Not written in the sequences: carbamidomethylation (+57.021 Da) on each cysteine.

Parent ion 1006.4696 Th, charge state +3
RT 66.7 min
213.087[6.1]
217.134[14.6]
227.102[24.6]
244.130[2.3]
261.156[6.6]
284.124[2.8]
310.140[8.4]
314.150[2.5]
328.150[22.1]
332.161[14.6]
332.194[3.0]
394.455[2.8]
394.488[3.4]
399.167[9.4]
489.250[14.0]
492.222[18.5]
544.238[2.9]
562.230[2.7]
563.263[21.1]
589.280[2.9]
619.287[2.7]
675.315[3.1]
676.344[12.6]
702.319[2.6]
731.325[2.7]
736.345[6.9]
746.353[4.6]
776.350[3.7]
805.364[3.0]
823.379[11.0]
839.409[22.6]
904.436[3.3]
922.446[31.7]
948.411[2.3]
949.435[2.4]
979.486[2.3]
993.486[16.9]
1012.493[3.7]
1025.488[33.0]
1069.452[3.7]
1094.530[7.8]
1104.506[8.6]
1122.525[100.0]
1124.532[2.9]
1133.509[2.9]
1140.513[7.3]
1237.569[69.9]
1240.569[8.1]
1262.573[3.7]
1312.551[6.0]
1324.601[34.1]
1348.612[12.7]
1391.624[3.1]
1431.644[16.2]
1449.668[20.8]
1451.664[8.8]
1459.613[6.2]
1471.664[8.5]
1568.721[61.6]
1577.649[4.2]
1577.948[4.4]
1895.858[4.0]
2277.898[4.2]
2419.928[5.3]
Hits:
#1 KGMGSQFSVAEPETPFSPDWYLACANK, very strong
Precursor mass error: +4.5 ppm
Bonds covered: 19 of 26
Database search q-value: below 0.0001
Protein: Pyridoxal-phosphate dependent enzyme (FUT82_16045, A0AAE6IVY3)
Location: 376-402
Measured neutral mass: 3016.387 Da
Peaks accounted for: 261.156 y2, 332.194 y3, 492.222 y4, 563.263 y5, 676.344 y6, 839.409 y7, 1025.488 y8, 1140.513 y9, 1237.569 y10, 619.287 y10 2+, 1324.601 y11, 1471.664 y12, 1568.721 y13, 1895.858 y16, 589.280 b6, 736.345 b7, 823.379 b8, 922.446 b9, 993.486 b10, 1122.525 b11, 1348.612 b13, 1449.668 b14, 244.130 y2-NH3, 776.350 y13-NH3 2+, 805.364 b8-H2O, 904.436 b9-H2O, 1104.506 b11-H2O, 1431.644 b14-H2O, 1094.530 a11, 213.087 internal-PD, 227.102 internal-EP, 310.140 internal-PET-H2O, 314.150 internal-PFS-H2O, 328.150 internal-PET, 332.161 internal-PFS, 399.167 internal-PDW, 544.238 internal-PFSPD, 562.230 internal-PDWY, 675.315 internal-PDWYL, 746.353 internal-PDWYLA

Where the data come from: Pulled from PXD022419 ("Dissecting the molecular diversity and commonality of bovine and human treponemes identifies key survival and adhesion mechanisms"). The sample: organism: Treponema phagedenis; material: cell pellet. For digestion, trypsin was used. The mass spectrometer was Q Exactive.